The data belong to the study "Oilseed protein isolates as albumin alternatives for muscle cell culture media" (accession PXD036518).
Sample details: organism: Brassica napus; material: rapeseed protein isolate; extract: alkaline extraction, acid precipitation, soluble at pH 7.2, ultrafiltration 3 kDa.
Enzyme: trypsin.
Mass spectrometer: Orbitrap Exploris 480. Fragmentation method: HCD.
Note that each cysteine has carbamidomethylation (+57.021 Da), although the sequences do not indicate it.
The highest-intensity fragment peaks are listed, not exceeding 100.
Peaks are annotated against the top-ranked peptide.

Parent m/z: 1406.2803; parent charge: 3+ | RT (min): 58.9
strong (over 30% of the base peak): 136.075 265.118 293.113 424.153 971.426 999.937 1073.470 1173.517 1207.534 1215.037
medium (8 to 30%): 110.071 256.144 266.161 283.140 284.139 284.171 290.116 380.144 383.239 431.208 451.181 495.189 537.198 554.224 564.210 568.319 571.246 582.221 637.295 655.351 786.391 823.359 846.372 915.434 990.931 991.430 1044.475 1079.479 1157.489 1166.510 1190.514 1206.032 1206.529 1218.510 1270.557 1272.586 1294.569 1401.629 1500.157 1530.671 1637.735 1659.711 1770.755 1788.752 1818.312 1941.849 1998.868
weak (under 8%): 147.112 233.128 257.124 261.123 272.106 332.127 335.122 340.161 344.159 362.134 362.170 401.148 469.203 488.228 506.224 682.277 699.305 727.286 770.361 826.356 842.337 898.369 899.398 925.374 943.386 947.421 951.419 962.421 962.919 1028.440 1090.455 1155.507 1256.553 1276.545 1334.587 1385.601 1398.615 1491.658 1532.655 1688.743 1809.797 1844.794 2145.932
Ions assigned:
immonium H: 110.07
immonium Y: 136.08
y1: 147.11
internal-PY-CO: 233.13
internal-PW-CO: 256.14
internal-QQ: 257.12
internal-PY: 261.12
a2: 265.12
y2-H2O: 266.16
internal-MAS-H2O: 272.11
internal-PGQ: 283.14
internal-PW: 284.14
y2: 284.17
internal-MAS: 290.12
b2: 293.11
internal-EMA: 332.13
internal-GPGQ: 340.16
internal-PYT-H2O: 344.16
internal-PYT: 362.17
y3: 383.24
b3: 424.15
internal-PWF: 431.21
internal-PWFG: 488.23
b4: 495.19
a5: 554.22
b5-H2O: 564.21
y5: 568.32
b5: 582.22
internal-PYTFQ: 637.30
y6: 655.35
y7: 786.39
b7: 842.34
y8: 915.43
b8-H2O: 925.37
b8: 943.39
y17-H2O++: 962.42
y17-NH3++: 962.92
y17++: 971.43
y18-H2O++: 990.93
y18-NH3++: 991.43
y18++: 999.94
y9: 1044.48
y19++: 1073.47
b9: 1090.46
y10-H2O: 1155.51
y20++: 1166.51
y10: 1173.52
a10: 1190.51
y21-H2O++: 1206.03
y21-NH3++: 1206.53
y21++: 1215.04
b10: 1218.51
y22-NH3++: 1270.56
y11: 1272.59
y23-NH3++: 1334.59
y24-NH3++: 1398.62
y12: 1401.63
y26++: 1500.16
y13: 1530.67
y14: 1659.71
b15-H2O: 1770.76
b15: 1788.75
y31-NH3++: 1809.80
y31++: 1818.31
y16: 1844.79
y17: 1941.85
y18: 1998.87
y19: 2145.93
Likeliest peptide: YEMASPYTFQGEQQQPWFGPGQEEEVEEEMSGQVHK
Conf.: 99%
Other possibilities: n/a
Modifications: none
Molecular formula: C185H262N46O64S2
Calculated mass: 4215.8102 Da
Mass error: +2.1 ppm
Intensity explained: 82%
Bonds covered: 27 of 35
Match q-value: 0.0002
Stretches of unproven order: Y1-E2, P6-Y7, G11-Q15, G21-Q22, G32-Q33